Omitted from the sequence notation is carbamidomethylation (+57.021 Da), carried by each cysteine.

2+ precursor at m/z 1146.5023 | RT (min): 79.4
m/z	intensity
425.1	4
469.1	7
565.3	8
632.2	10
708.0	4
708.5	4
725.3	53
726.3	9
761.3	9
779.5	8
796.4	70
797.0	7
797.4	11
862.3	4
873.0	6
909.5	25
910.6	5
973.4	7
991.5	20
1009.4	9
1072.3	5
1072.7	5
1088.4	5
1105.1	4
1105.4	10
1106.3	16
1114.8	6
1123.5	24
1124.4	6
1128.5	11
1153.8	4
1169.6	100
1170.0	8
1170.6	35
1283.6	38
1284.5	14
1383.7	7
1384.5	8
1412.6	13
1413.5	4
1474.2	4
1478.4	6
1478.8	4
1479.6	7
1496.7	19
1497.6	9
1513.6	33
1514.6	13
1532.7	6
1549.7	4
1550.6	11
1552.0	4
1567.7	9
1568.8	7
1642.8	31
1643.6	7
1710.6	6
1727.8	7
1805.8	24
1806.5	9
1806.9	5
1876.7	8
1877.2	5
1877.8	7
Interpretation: SGTGIAYETENPYLACSSESR
Estimated probability: 0.99
Other possibilities: none close
Monoisotopic mass: 2291.0012 Da
Precursor mass error: -4.9 ppm
Intensity explained: 77%
Backbone bonds with an ion: 12 of 20
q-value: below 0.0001
Source protein: Peptidase C1A papain C-terminal domain-containing protein (AB1Y20_021412, A0AB34JL53)
Species: Prymnesium parvum
Neutral mass: 2290.990 Da
Ions assigned: 565.3 is y5; 725.3 is y6; 796.4 is y7; 909.5 is y8; 1072.3 is y9; 1169.6 is y10; 1283.6 is y11; 1412.6 is y12; 1513.6 is y13; 1642.8 is y14; 1805.8 is y15; 1876.7 is y16; 779.5 is b8; 1009.4 is b10; 1123.5 is b11; 1383.7 is b13; 1496.7 is b14; 1567.7 is b15; 1727.8 is b16; 469.1 is b6-H2O; 632.2 is b7-H2O; 761.3 is b8-H2O; 862.3 is b9-H2O; 991.5 is b10-H2O; 1105.4 is b11-H2O; 1478.8 is b14-H2O; 1479.6 is b14-NH3; 1549.7 is b15-H2O; 1550.6 is b15-NH3; 726.3 is y6 M+1; 910.6 is y8 M+1; 1124.4 is b11 M+1; 1284.5 is y11 M+1; 1413.5 is y12 M+1; 1497.6 is b14 M+1; 1514.6 is y13 M+1; 1568.8 is b15 M+1; 1643.6 is y14 M+1

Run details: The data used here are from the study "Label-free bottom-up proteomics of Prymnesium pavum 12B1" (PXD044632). The sample analysed here came from Prymnesium parvum. Proteolytic enzyme: trypsin. Setup: Orbitrap Fusion, CID. The fragment scans are low resolution (about ±0.5 m/z).